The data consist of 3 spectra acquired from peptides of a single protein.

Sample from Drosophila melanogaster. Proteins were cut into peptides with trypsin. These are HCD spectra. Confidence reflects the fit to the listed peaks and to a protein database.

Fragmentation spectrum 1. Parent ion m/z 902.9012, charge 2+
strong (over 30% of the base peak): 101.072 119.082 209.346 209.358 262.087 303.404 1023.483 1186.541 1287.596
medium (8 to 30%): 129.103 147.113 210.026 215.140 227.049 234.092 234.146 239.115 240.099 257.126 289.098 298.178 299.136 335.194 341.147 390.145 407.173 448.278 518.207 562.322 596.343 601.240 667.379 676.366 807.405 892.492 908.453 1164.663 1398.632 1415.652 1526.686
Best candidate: TC[Carbamidomethyl]QQTYDTMNNLTSK, probability 0.99
Fragment assignments:
262.087  b_2
1023.483  y_9
1287.596  y_11
101.072  immonium Q
1186.541  y_10
335.194  y_3
257.126  internal-QQ
908.453  y_8
234.146  y_2
390.145  b_3
676.366  y_6
129.103  y_1-H2O
807.405  y_7
289.098  internal-C[Carbamidomethyl]Q
1415.652  y_12
562.322  y_5
234.092  a_2
147.113  y_1
448.278  y_4
1526.686  y_13-NH3
1398.632  y_12-NH3
518.207  b_4
601.240  b_5-H2O
215.140  internal-LT

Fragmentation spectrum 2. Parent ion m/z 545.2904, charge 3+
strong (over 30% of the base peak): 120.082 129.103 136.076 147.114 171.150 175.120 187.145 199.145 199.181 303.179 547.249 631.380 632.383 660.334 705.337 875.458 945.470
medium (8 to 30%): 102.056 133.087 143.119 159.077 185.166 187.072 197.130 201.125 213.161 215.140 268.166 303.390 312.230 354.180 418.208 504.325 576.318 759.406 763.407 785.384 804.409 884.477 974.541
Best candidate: KVANYLGEVLEDQR, probability 0.99
Fragment assignments:
303.179  y_2
660.334  y_5
875.458  b_8
547.249  y_4
136.076  immonium Y
175.120  y_1
945.470  y_8
576.318  b_5
102.056  immonium E
418.208  y_3
974.541  b_9
759.406  y_6

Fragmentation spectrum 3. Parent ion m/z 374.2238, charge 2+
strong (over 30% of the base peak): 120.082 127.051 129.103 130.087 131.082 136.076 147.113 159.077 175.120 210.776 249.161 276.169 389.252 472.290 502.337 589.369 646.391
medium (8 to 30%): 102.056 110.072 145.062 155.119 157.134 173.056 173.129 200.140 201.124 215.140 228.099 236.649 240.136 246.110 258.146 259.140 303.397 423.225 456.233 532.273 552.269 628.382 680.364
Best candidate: TGSLLTR, probability 0.99
Fragment assignments:
389.252  y_3
589.369  y_5
646.391  y_6
159.077  b_2
175.120  y_1
502.337  y_4
131.082  a_2
276.169  y_2
246.110  b_3
258.146  internal-GSL
228.099  b_3-H2O
240.136  internal-GSL-H2O
628.382  y_6-H2O
259.140  y_2-NH3

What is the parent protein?
V-type proton ATPase subunit C (Vha44, Q9V7N5).

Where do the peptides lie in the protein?
TCQQTYDTMNNLTSK (15-29), KVANYLGEVLEDQR (72-85), TGSLLTR (607-613).

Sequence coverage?
36 of 836 amino acid residues (4%).